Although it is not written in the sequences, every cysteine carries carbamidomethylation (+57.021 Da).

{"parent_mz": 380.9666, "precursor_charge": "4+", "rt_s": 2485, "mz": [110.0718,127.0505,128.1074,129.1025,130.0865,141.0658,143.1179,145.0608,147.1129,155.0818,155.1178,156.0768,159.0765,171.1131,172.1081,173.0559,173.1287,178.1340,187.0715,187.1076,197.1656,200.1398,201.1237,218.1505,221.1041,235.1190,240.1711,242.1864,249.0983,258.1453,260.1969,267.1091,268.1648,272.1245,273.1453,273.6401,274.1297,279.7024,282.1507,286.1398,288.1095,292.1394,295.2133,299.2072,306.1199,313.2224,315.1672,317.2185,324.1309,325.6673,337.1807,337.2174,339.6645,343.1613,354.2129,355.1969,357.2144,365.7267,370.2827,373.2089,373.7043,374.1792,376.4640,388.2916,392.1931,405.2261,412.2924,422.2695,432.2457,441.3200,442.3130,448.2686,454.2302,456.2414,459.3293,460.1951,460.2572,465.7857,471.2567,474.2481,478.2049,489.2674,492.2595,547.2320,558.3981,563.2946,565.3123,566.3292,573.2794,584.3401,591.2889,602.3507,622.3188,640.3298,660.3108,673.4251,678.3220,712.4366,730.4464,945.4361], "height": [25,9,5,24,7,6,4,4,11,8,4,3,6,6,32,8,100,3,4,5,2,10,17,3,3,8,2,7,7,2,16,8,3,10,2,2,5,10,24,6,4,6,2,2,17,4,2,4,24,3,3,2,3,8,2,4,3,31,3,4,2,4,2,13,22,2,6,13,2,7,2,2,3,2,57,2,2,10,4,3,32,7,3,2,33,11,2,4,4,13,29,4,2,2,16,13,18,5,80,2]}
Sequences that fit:
1. GEHPGLSIGDVAKKL - 99%
Formula: C67H113N19O21 | Share of listed intensity explained: 72% | Precursor neutral mass: 1519.837 Da | Residues whose order the peaks leave open: G1-E2, P4-G5, K14-L15
Marked peaks:
mz,ion
260.1969,y2
388.2916,y3
459.3293,y4
558.3981,y5
279.7024,y5++
673.4251,y6
337.2174,y6++
730.4464,y7
365.7267,y7++
422.2695,y8++
465.7857,y9++
187.0715,b2
324.1309,b3
478.2049,b5
591.2889,b6
678.3220,b7
339.6645,b7++
242.1864,y2-H2O
370.2827,y3-H2O
441.3200,y4-H2O
712.4366,y7-H2O
357.2144,y7-NH3++
306.1199,b3-H2O
460.1951,b5-H2O
573.2794,b6-H2O
660.3108,b7-H2O
945.4361,b10-H2O
159.0765,a2
563.2946,a6
376.4640,precursor-H2O++++
143.1179,int. GL-CO
145.0608,int. GD-CO
155.0818,int. PG
171.1131,int. GL
173.0559,int. GD
173.1287,int. LS-CO
200.1398,int. AK
201.1237,int. LS
235.1190,int. HP
249.0983,int. EH-H2O
258.1453,int. GLS
267.1091,int. EH
268.1648,int. PGL
272.1245,int. GDV
286.1398,int. IGD
292.1394,int. HPG
299.2072,int. VAK
343.1613,int. GDVA
355.1969,int. PGLS
405.2261,int. HPGL
110.0718,immonium H

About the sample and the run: Organism: Homo sapiens. The fragments were produced by HCD.